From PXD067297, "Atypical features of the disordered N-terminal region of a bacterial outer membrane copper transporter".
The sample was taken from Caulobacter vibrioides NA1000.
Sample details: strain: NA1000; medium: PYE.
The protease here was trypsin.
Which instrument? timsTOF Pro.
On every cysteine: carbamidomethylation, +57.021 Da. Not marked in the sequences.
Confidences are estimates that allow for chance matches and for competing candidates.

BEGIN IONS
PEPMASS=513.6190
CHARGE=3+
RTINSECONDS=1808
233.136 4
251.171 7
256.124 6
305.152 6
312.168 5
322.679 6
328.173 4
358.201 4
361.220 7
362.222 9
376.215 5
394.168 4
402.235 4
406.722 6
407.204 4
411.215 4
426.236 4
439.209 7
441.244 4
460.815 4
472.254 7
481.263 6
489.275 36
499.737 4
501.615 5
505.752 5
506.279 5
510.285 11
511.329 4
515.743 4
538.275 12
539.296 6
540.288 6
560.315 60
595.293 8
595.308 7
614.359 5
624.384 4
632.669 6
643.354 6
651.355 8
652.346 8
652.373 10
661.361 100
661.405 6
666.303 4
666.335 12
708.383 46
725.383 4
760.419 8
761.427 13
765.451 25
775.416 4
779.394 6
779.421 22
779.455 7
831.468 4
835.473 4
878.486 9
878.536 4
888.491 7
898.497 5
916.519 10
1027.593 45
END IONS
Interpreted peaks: y3+ (361.220), y4+ (489.275), y5+ (560.315), y6+ (661.361), y7+ (760.419), y8+ (831.468), y9+ (888.491), b4+ (439.209), b5+ (538.275), b6+ (651.355), b7+ (708.383), b8+ (779.421), b9+ (878.486), y4-NH3+ (472.254), y6-H2O+ (643.354), b2-H2O+ (233.136), b8-H2O+ (761.427), b10-H2O++ (481.263), a4+ (411.215), a5+ (510.285)
Top hit: IHGMVIGAVTAQSVR
Posterior probability: 99%
PTMs: none; Formula: C66H115N21O19S; Error: -3.1 ppm; Backbone bonds with an ion: 9 of 14; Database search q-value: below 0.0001; Taxon: Caulobacter vibrioides; Termini: one end was not made by the enzyme